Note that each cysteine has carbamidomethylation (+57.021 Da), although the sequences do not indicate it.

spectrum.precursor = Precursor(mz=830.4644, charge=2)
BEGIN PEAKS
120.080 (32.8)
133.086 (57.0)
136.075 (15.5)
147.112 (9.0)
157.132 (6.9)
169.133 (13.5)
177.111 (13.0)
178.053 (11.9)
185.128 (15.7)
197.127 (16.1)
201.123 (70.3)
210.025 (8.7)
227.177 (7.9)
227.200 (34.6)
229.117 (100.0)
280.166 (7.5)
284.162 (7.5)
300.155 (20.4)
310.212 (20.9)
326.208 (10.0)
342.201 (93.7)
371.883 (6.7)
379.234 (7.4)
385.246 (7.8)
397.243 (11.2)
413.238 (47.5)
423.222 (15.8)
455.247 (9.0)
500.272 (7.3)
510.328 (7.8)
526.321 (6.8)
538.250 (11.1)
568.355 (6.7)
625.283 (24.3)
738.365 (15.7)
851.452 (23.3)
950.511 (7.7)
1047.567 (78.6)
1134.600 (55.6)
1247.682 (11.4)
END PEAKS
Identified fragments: 120.080 Imm-F | 147.112 y1 | 157.132 internal LA-CO | 169.133 internal PV-CO | 185.128 internal LA | 197.127 internal PV | 201.123 a2 | 229.117 b2 | 284.162 internal SPV | 310.212 internal PVL | 342.201 b3 | 385.246 a4 | 397.243 internal LSPV | 413.238 b4 | 423.222 y3 | 510.328 internal PVLLS | 526.321 b5 | 538.250 y4 | 625.283 y5 | 738.365 y6 | 851.452 y7 | 950.511 y8 | 1047.567 y9 | 1134.600 y10 | 1247.682 y11
Top hit: DLLALSPVLLSDFEK 99%
Monoisotopic mass: 1658.9131 Da
Precursor mass error: +0.7 ppm
Bonds covered: 12 of 14
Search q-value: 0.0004
From protein: Tudor domain-containing protein 5 (Tdrd5, Q5VCS6)
Protein positions: 136-150
Protein's organism: Mus musculus
Measured neutral mass: 1658.914 Da

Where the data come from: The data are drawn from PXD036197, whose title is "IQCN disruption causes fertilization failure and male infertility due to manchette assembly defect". The sample originates from Mus musculus. The study examines how loss of the IQ-motif protein IQCN causes sperm head defects and fertilization failure. Calmodulin was immunoprecipitated from testes of wild-type and Iqcn knockout mice (two per group) and co-precipitated proteins were quantified label-free by LC-MS to find calmodulin-binding proteins altered by IQCN loss. Sample details: strain: C57BL/6J; material: testis; time: 8 weeks of age; extract: calmodulin immunoprecipitation eluate. Digestion was done with trypsin. Acquisition instrument: Q Exactive HF. Peaks come from MaxQuant's processed lists, in which most multiply charged fragments are given as 1+.